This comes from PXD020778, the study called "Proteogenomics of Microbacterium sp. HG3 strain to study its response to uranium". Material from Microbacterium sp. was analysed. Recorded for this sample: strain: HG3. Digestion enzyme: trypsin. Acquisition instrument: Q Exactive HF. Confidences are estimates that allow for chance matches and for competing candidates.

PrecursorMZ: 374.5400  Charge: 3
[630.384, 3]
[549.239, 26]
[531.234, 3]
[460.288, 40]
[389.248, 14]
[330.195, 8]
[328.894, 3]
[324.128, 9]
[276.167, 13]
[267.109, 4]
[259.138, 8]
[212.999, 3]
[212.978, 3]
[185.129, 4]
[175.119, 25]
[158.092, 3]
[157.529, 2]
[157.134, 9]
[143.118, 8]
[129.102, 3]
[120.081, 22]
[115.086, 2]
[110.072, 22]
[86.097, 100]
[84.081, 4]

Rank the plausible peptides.
HEGPAGIALTR (confidence 99%)

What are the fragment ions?
86.10	immonium L/I
460.29	y4+
549.24	b6+
175.12	y1+
110.07	immonium H
389.25	y3+
276.17	y2+
157.13	internal-IA-CO
324.13	b3+
259.14	y2-NH3+
185.13	internal-IA
267.11	b2+
531.23	b6-H2O+
158.09	y1-NH3+
630.38	y6+

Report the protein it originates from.
Transketolase (MLI01_27340, A0A4Y4BAK9, Microbacterium maritypicum), residues 534 to 544 (not unique: other genes encoding it, 2).

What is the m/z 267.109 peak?
Assignment for m/z 267.109: b2+, i.e. the first 2 residues (HE), charge 1+.